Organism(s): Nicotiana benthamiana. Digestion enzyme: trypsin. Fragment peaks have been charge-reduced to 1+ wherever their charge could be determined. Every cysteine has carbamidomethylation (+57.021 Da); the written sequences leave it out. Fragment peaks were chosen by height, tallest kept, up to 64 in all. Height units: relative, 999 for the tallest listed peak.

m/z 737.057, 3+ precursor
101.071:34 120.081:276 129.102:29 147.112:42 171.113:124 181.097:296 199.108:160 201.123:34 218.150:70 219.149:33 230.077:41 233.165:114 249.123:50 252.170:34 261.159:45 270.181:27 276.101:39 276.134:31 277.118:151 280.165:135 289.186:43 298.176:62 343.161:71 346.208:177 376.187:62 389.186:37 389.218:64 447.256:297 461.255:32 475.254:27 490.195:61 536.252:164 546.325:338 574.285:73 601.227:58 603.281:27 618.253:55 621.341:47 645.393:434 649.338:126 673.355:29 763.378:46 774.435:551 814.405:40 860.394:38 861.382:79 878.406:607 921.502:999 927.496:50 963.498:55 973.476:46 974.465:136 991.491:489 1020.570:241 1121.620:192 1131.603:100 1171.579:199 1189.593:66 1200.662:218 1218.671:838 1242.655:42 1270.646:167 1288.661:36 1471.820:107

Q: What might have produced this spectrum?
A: LFQM[Oxidation]INDLPTVFEVVTGAAK
Posterior probability: 0.99
Next best: none

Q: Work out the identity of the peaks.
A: 101.071 immonium Q, 120.081 immonium F, 129.102 y1-H2O, 147.112 y1, 171.113 PT-CO internal, 181.097 PT-H2O internal, 199.108 PT internal, 201.123 y2-NH3, 218.150 y2, 230.077 ND internal, 233.165 a2, 249.123 FE-CO internal, 261.159 b2, 276.101 QM[Oxidation] internal, 276.134 FQ internal, 277.118 FE internal, 280.165 PTV-H2O internal, 289.186 y3, 298.176 PTV internal, 343.161 IND internal, 346.208 y4, 376.187 VFE internal, 389.186 QM[Oxidation]I internal, 389.218 b3, 447.256 y5, 461.255 y9^2, 475.254 VFEV internal, 490.195 M[Oxidation]IND internal, 536.252 b4, 546.325 y6, 574.285 PTVFE internal, 621.341 a5, 645.393 y7, 649.338 b5, 673.355 PTVFEV internal, 763.378 b6, 774.435 y8, 814.405 b7-CH4SO, 860.394 b7-H2O, 861.382 b7-NH3, 878.406 b7, 921.502 y9, 927.496 b8-CH4SO, 963.498 a8, 973.476 b8-H2O, 974.465 b8-NH3, 991.491 b8, 1020.570 y10, 1121.620 y11, 1171.579 b10-H2O, 1189.593 b10, 1200.662 y12-H2O, 1218.671 y12, 1270.646 b11-H2O, 1288.661 b11

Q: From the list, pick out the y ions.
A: y1, y2, y3, y4, y5, y6, y7, y8, y9, y10, y11 and y12.

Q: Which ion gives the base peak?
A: You are looking at y9 at m/z 921.502, which corresponds to the last 9 residues (FEVVTGAAK), charge 1+.